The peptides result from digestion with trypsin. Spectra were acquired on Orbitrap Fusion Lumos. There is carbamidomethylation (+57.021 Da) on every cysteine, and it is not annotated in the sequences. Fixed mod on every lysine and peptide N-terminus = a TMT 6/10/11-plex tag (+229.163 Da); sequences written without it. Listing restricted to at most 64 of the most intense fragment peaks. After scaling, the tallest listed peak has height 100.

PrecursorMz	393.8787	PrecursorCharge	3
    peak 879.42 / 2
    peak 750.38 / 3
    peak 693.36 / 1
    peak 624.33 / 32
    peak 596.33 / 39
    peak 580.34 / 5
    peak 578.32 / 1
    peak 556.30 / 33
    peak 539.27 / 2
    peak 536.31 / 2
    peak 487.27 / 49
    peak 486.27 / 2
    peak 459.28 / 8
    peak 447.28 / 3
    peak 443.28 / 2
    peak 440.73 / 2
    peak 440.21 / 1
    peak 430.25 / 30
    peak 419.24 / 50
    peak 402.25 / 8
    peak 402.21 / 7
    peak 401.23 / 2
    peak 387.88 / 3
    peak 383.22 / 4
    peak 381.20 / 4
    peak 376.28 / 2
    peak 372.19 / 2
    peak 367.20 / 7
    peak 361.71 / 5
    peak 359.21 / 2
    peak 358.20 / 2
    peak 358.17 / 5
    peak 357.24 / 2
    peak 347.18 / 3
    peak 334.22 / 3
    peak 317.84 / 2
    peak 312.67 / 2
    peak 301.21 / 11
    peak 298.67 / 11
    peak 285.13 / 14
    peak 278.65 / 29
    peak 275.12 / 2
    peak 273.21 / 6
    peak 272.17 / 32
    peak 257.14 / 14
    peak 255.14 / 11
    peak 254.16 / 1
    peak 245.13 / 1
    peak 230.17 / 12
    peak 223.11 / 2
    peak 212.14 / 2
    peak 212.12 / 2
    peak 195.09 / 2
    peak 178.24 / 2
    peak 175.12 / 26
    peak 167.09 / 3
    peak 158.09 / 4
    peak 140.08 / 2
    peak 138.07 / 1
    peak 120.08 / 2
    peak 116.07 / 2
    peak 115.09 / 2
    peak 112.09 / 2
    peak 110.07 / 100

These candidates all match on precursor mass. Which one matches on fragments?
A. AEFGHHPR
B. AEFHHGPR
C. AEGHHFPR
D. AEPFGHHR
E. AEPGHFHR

AEGHHFPR, option C.

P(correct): 99%
Ion assignments: 175.12 y1, 272.17 y2, 419.24 y3, 556.30 y4, 278.65 y4++, 693.36 y5, 347.18 y5++, 750.38 y6, 879.42 y7, 440.21 y7++, 301.21 b1, 430.25 b2, 487.27 b3, 624.33 b4, 312.67 b4++, 381.20 b5++, 158.09 y1-NH3, 254.16 y2-H2O, 255.14 y2-NH3, 401.23 y3-H2O, 402.21 y3-NH3, 539.27 y4-NH3, 372.19 b5-H2O++, 273.21 a1, 402.25 a2, 459.28 a3, 596.33 a4, 387.88 p-H2O+++, 167.09 internal-GH-CO, 195.09 internal-GH, 245.13 internal-FP, 257.14 internal-HF-CO, 275.12 internal-HH, 285.13 internal-HF, 110.07 imm(H), 112.09 imm(R-NH3), 120.08 imm(F), 230.17 tag ion